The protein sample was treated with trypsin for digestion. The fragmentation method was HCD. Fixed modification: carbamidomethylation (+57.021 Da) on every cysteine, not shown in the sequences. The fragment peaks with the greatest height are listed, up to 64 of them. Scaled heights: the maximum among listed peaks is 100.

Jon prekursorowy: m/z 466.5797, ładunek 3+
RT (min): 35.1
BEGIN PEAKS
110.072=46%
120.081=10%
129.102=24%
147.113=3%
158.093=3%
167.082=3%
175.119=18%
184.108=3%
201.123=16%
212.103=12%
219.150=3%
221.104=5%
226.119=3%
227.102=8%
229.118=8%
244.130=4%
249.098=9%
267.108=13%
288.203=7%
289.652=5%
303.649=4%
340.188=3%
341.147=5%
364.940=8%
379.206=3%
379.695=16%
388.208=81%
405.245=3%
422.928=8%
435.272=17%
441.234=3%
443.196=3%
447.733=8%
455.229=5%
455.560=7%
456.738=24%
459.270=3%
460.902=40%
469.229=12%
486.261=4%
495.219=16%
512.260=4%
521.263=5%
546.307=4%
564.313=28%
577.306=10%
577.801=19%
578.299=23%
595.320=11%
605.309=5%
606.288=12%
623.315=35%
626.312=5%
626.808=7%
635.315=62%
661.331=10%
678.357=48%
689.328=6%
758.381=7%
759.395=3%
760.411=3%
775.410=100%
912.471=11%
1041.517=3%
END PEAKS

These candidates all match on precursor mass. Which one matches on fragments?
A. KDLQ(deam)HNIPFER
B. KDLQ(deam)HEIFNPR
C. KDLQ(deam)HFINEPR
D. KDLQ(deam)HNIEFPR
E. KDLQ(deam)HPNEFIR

E - KDLQ(deam)HPNEFIR. Tally of matched b and y ions: 13 for A, 12 for B, 12 for C, 12 for D and 16 for E.

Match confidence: 0.90
Assigned peaks:
* 175.12 = y1
* 288.20 = y2
* 435.27 = y3
* 564.31 = y4
* 678.36 = y5
* 775.41 = y6
* 388.21 = y6^2
* 912.47 = y7
* 456.74 = y7^2
* 1041.52 = y8
* 521.26 = y8^2
* 577.80 = y9^2
* 635.32 = y10^2
* 244.13 = b2
* 486.26 = b4
* 623.32 = b5
* 158.09 = y1-NH3
* 546.31 = y4-H2O
* 661.33 = y5-NH3
* 758.38 = y6-NH3
* 379.21 = y6-H2O^2
* 379.70 = y6-NH3^2
* 447.73 = y7-H2O^2
* 626.31 = y10-H2O^2
* 226.12 = b2-H2O
* 227.10 = b2-NH3
* 340.19 = b3-NH3
* 469.23 = b4-NH3
* 605.31 = b5-H2O
* 606.29 = b5-NH3
* 303.65 = b5-NH3^2
* 595.32 = a5
* 460.90 = parent-NH3^3
* 184.11 = PN-CO internal
* 201.12 = DL-CO internal
* 212.10 = PN internal
* 229.12 = DL internal
* 267.11 = Q(deam)H internal
* 341.15 = PNE internal
* 495.22 = DLQ(deam)H internal
* 110.07 = Imm-H
* 120.08 = Imm-F
* 578.30 = y9^2 M+1
* 626.81 = y10-H2O^2 M+1